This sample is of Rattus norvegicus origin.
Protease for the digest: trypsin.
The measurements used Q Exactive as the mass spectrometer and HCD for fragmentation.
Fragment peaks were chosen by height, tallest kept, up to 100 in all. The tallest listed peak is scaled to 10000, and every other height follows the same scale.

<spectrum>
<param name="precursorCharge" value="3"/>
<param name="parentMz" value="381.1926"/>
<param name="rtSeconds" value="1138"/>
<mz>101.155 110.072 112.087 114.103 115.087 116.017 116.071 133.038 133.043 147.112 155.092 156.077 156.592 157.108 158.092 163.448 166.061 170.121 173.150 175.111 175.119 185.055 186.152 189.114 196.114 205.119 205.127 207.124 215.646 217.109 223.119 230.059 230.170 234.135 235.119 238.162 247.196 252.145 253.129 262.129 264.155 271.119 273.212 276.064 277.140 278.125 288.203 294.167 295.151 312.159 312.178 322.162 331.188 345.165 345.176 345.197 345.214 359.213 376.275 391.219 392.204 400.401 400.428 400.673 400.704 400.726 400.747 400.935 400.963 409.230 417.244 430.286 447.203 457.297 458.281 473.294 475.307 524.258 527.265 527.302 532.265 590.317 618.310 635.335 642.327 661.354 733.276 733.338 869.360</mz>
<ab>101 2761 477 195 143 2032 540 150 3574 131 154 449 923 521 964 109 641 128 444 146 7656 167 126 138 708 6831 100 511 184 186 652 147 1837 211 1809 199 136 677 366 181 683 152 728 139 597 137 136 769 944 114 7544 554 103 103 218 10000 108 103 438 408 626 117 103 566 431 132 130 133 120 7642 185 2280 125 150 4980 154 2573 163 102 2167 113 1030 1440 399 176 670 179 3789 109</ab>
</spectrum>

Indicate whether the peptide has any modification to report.
Yes, it is modified: a TMT 6/10/11-plex tag on the N-terminus and carbamidomethylation on C3.

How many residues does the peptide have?
7 amino acid residues.

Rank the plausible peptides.
(tmt)-DLC(cam)DPHR (99%)

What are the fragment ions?
110.072,imm(H)
112.087,imm(R-NH3)
133.043,imm(C(cam))
156.592,y2 2+
157.108,y1-H2O
158.092,y1-NH3
175.119,y1
205.119,y3 2+
207.124,internal PH-CO
230.170,intact tag
235.119,internal PH
276.064,internal C(cam)D
294.167,y2-H2O
295.151,y2-NH3
312.178,y2
345.197,b1
391.219,y3-H2O
392.204,y3-NH3
409.230,y3
430.286,a2
458.281,b2
524.258,y4
590.317,a3
618.310,b3
733.338,b4